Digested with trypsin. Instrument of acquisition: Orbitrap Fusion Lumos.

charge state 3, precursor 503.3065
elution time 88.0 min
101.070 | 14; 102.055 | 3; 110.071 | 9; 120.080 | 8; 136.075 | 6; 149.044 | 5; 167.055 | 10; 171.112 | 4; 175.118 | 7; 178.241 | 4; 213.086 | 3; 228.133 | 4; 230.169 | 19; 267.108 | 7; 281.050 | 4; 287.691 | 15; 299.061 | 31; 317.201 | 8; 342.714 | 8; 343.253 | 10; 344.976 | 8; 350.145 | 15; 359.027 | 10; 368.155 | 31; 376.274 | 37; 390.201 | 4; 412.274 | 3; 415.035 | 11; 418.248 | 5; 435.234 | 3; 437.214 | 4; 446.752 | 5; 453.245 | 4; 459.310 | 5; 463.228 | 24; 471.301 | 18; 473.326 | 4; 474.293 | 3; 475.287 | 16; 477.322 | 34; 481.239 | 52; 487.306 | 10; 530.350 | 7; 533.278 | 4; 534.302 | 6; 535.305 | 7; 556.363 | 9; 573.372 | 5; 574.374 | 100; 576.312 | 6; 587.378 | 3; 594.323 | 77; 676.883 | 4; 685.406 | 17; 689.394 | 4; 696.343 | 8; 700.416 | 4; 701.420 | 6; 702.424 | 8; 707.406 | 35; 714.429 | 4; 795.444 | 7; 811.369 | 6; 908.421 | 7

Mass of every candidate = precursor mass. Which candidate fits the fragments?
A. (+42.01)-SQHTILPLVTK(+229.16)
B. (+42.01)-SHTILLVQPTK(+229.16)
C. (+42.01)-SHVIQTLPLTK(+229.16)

Pick B, (+42.01)-SHTILLVQPTK(+229.16). Matching the b and y ions to the spectrum gives 2 for A, 9 for B and 3 for C.

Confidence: 99%
Matched peaks: 376.27 y(1), 477.32 y(2), 574.37 y(3), 287.69 y(3)++, 267.11 b(2), 368.16 b(3), 481.24 b(4), 594.32 b(5), 707.41 b(6), 459.31 y(2)-H2O, 556.36 y(3)-H2O, 685.41 y(4)-NH3, 342.71 y(4)-H2O++, 350.15 b(3)-H2O, 463.23 b(4)-H2O, 576.31 b(5)-H2O, 689.39 b(6)-H2O, 102.06 a(1), 453.25 a(4), 228.13 int VQ, 101.07 Q immonium, 110.07 H immonium, 230.17 whole tag